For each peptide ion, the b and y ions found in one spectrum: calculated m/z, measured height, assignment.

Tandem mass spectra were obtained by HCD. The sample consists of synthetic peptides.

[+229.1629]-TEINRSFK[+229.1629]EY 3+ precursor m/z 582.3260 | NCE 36
460.2605 / 999 "b2",
573.3445 / 709 "b3",
902.4821 / 669 "y5",
668.3817 / 559 "y3",
643.3588 / 529 "y8++",
815.4501 / 420 "y4",
687.3875 / 350 "b4",
422.2479 / 330 "b5++",
707.8801 / 300 "y9++",
331.2179 / 200 "b1",
182.0812 / 110 "y1",
1077.5890 / 100 "b7",
586.8167 / 90 "y7++",
529.7952 / 70 "y6++",
465.7639 / 50 "b6++",
539.2982 / 50 "b7++",
843.4886 / 30 "b5"

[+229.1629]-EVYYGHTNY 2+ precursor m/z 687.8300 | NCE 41
841.4293 / 999 "b5",
621.3445 / 919 "b3",
458.2812 / 749 "b2",
359.2128 / 539 "b1",
784.4079 / 470 "b4",
296.1297 / 40 "y5++",
540.2716 / 30 "b7++",
489.7478 / 20 "b6++",
182.0812 / 10 "y1",
597.2931 / 10 "b8++"

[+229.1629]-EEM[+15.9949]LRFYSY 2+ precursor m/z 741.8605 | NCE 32
488.2554 / 999 "b2",
269.1132 / 816 "y2",
359.2128 / 733 "b1",
635.2908 / 533 "b3",
848.4301 / 533 "y6",
182.0812 / 400 "y1",
452.7416 / 400 "b5++",
735.3461 / 400 "y5",
607.8075 / 266 "b7++",
748.3749 / 266 "b4",
651.3235 / 250 "b8++",
1124.5081 / 233 "y8",
995.4655 / 133 "y7"

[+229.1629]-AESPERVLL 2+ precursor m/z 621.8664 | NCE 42
517.2819 / 999 "b3",
450.2429 / 709 "b6++",
430.2499 / 480 "b2",
813.4828 / 360 "y7",
743.3773 / 320 "b5",
301.2073 / 280 "b1",
500.3555 / 280 "y4",
726.4509 / 140 "y6",
245.1860 / 130 "y2",
499.7770 / 120 "b7++",
942.5255 / 110 "y8",
556.3191 / 100 "b8++",
132.1019 / 50 "y1",
629.3981 / 20 "y5"

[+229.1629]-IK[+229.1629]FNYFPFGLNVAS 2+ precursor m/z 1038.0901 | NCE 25
950.0503 / 999 "b12++",
900.5161 / 669 "b11++",
985.5688 / 649 "b13++",
843.4946 / 360 "b10++",
804.4250 / 240 "y8",
1271.7552 / 220 "b6",
786.9526 / 140 "b9++",
758.4418 / 110 "b8++",
1124.6869 / 60 "b5",
951.4935 / 50 "y9",
390.1983 / 30 "y4",
700.5121 / 30 "b2",
343.2543 / 20 "b1",
684.9077 / 20 "b7++",
847.5806 / 20 "b3",
961.6235 / 20 "b4",
1515.8765 / 20 "b8",
1685.9819 / 20 "b10",
560.3038 / 10 "y6"

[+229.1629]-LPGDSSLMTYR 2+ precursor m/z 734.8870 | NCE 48
343.2543 / 999 "b1",
175.1190 / 989 "y1",
857.4186 / 380 "y7",
338.1823 / 270 "y2",
786.4195 / 260 "b6",
612.3555 / 220 "b4",
1126.5198 / 140 "y10",
439.2299 / 130 "y3",
699.3875 / 130 "b5",
570.2704 / 100 "y4",
497.3285 / 70 "b3",
770.3865 / 70 "y6",
683.3545 / 60 "y5",
899.5035 / 60 "b7",
1029.4669 / 60 "y9",
972.4455 / 30 "y8",
440.3070 / 20 "b2"

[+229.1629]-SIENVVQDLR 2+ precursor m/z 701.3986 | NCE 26
288.2030 / 999 "y2",
1114.5941 / 659 "b8",
772.4402 / 100 "b5",
871.5087 / 80 "b6",
175.1190 / 70 "y1",
559.3289 / 60 "b3",
673.3718 / 60 "b4",
317.2022 / 50 "b1",
843.4683 / 50 "y7",
430.2863 / 40 "b2",
999.5672 / 40 "b7",
1227.6782 / 40 "b9",
972.5109 / 30 "y8",
1085.5950 / 30 "y9",
630.3569 / 20 "y5",
729.4254 / 20 "y6",
403.2299 / 10 "y3"

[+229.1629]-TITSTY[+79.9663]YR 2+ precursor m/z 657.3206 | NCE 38
175.1190 / 999 "y1",
331.2179 / 430 "b1",
870.3394 / 300 "y6",
444.3019 / 290 "b2",
733.4293 / 230 "b5",
769.2916 / 230 "y5",
545.3496 / 200 "b3",
983.4234 / 190 "y7",
976.4590 / 110 "b6",
632.3817 / 100 "b4",
338.1823 / 90 "y2"

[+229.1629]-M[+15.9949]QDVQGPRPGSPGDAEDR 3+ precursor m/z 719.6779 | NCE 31
719.3596 / 999 "b4",
769.3713 / 571 "y15++",
834.4041 / 428 "b14++",
490.2256 / 392 "y4",
719.8371 / 357 "y14++",
175.1190 / 321 "y1",
290.1459 / 250 "y2",
991.9574 / 250 "b17++",
1000.4330 / 250 "y10",
934.4439 / 214 "b16++",
620.2911 / 178 "b3",
579.3004 / 71 "b8++",
890.9141 / 71 "y17++",
500.7202 / 36 "y10++",
699.8535 / 36 "b11++",
759.3268 / 36 "y7",
847.4181 / 36 "b5",
869.9226 / 36 "b15++",
904.4396 / 36 "b6"

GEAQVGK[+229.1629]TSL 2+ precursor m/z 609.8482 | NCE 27
734.4610 / 999 "y5",
833.5294 / 400 "y6",
386.1670 / 210 "b4",
485.2354 / 190 "b5",
258.1085 / 150 "b3",
481.2976 / 140 "y7++",
544.3009 / 140 "b9++",
899.5148 / 140 "b7",
187.0713 / 130 "b2",
516.8162 / 110 "y8++",
450.2610 / 90 "b7++",
677.4395 / 90 "y4",
219.1339 / 70 "y2",
500.7849 / 50 "b8++",
961.5880 / 50 "y7"